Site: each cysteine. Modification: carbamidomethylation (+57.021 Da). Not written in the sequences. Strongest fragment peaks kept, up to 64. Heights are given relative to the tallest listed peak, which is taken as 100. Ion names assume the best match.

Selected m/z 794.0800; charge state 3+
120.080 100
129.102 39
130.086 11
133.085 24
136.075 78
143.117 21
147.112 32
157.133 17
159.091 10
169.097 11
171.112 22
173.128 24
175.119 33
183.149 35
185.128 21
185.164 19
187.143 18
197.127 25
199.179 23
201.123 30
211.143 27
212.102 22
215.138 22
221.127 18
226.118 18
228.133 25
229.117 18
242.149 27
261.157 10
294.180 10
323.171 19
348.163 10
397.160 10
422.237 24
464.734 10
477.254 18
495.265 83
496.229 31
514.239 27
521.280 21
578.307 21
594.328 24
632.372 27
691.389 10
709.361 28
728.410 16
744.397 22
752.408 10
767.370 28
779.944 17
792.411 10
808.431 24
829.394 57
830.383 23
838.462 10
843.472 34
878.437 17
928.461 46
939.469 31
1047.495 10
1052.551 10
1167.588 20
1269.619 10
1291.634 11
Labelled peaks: {"147.112": "y1 +K", "495.265": "y5", "594.328": "y6 +V", "709.361": "y7 +D", "808.431": "y8 +V", "939.469": "y9 +M", "1052.551": "y10 +L", "1167.588": "y11 +D", "514.239": "b4", "829.394": "b7 +PAF", "928.461": "b8 +V", "464.734": "b8++", "521.280": "b9++ +L", "129.102": "y1-H2O", "130.086": "y1-NH3", "397.160": "b3-H2O", "496.229": "b4-H2O", "120.080": "immonium F"}
Top candidate: [+43.0058]-FHSVPAFVLATDLMVDVPGHGK (prob. 90%)
Modifications: carbamylation on the N-terminus
Chemical formula: C109H166N28O30S
Mass error: +5.7 ppm
Matched intensity: 39%
From protein: Trans-3-hydroxy-L-proline dehydratase (L3HYPDH, Q96EM0)
Location: 159-180
Residues the ladder does not order: F1-V4, P5-F7, A10-T11, P18-G21

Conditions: The biological source of the sample is Homo sapiens. Recorded for this sample: run type: fraction series; strain: HEK293; material: cells; dose: 1 mg peptide; fraction: 03. Proteolysis was carried out with trypsin. Fragmentation type: HCD.